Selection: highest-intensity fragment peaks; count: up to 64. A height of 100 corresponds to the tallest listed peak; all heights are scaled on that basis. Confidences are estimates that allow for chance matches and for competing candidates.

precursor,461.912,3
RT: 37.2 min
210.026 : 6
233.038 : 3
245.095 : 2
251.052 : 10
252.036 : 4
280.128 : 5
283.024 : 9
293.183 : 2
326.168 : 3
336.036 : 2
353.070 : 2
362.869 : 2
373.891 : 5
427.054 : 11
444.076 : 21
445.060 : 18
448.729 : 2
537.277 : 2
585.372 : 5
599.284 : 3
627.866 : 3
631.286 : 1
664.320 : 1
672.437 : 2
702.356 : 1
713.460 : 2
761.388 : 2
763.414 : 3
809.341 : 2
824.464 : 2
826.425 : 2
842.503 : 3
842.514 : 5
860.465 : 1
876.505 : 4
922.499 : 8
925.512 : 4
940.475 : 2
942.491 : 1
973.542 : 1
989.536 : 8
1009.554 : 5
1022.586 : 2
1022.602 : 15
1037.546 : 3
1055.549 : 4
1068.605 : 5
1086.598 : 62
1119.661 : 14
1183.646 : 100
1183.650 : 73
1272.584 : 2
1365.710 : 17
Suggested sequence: EAPPM[Oxidation]EKPEVIK
Reliability: 0.99
Modified residues: oxidation on M5 | Intensity explained: 40% | Backbone bonds with an ion: 6 of 11 | Measured neutral mass: 1382.714 Da
Annotation:
210.026 : 6 [n/a]
233.038 : 3 [n/a]
245.095 : 2 [n/a]
251.052 : 10 [n/a]
252.036 : 4 [n/a]
280.128 : 5 [b3-H2O]
283.024 : 9 [n/a]
293.183 : 2 [y5++]
326.168 : 3 [n/a]
336.036 : 2 [n/a]
353.070 : 2 [n/a]
362.869 : 2 [y9+++]
373.891 : 5 [n/a]
427.054 : 11 [n/a]
444.076 : 21 [n/a]
445.060 : 18 [n/a]
448.729 : 2 [n/a]
537.277 : 2 [n/a]
585.372 : 5 [y5]
599.284 : 3 [n/a]
627.866 : 3 [n/a]
631.286 : 1 [n/a]
664.320 : 1 [n/a]
672.437 : 2 [n/a]
702.356 : 1 [n/a]
713.460 : 2 [y6]
761.388 : 2 [n/a]
763.414 : 3 [n/a]
809.341 : 2 [n/a]
824.464 : 2 [n/a]
826.425 : 2 [n/a]
842.503 : 3 [y7]
842.514 : 5 [n/a]
860.465 : 1 [n/a]
876.505 : 4 [n/a]
922.499 : 8 [n/a]
925.512 : 4 [n/a]
940.475 : 2 [n/a]
942.491 : 1 [n/a]
973.542 : 1 [n/a]
989.536 : 8 [y8]
1009.554 : 5 [n/a]
1022.586 : 2 [n/a]
1022.602 : 15 [n/a]
1037.546 : 3 [n/a]
1055.549 : 4 [n/a]
1068.605 : 5 [n/a]
1086.598 : 62 [y9]
1119.661 : 14 [n/a]
1183.646 : 100 [y10]
1183.650 : 73 [n/a]
1272.584 : 2 [n/a]
1365.710 : 17 [n/a]

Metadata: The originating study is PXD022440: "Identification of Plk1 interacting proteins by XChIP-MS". Source species: Xenopus laevis. Recorded for this sample: material: chromatin immunoprecipitate from sperm nuclei replicated in egg extract; extract: formaldehyde cross-linked chromatin immunoprecipitation, in-gel tryptic digest. Digestion enzyme: trypsin. Spectra were acquired on TripleTOF 4600.